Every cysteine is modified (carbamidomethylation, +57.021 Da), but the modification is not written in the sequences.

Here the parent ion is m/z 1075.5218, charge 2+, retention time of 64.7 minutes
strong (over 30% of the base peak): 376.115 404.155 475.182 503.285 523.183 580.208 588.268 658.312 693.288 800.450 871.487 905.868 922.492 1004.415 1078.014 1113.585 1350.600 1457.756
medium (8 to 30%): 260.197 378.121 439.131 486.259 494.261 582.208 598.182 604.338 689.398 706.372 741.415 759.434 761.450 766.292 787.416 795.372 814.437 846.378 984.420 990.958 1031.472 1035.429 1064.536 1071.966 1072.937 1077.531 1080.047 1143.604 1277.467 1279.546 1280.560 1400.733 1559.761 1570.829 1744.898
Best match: [Acetyl]-M[Oxidation]DAFGIGSSLNQAPVTQDLK
Probability correct: 0.99
Formula: C92H148N24O33S; Monoisotopic mass: 2149.0361 Da; Explained intensity: 50%; Bond coverage: 11 of 19; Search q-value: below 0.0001; Protein's organism: Arabidopsis thaliana; Order not shown by the fragments: M1-A3, S8-L10, N11-Q12, P14-V15, Q17-D18, L19-K20
Peaks accounted for:
260.197 y2
503.285 y4
604.338 y5
800.450 y7
871.487 y8
1113.585 y10
1400.733 y13
1457.756 y14
1570.829 y15
814.437 y16^2
376.115 b3
523.183 b4
580.208 b5
693.288 b6
1279.546 b12
1350.600 b13
486.259 y4-17
1280.560 b12 M+1

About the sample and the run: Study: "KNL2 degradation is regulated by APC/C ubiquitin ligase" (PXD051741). Source species: Arabidopsis thaliana. The study asks how the kinetochore protein KNL2 is degraded in Arabidopsis and tests the role of the APC/C ubiquitin ligase. Tagged KNL2 was affinity-purified from Arabidopsis suspension cells, and the co-purified proteins were identified by gel-based LC-MS/MS to find interaction partners, including ubiquitin-pathway proteins. The sample: extract: IgG bead affinity purification, in-gel tryptic digest. Cleaved with trypsin. The mass spectrometer was maXis.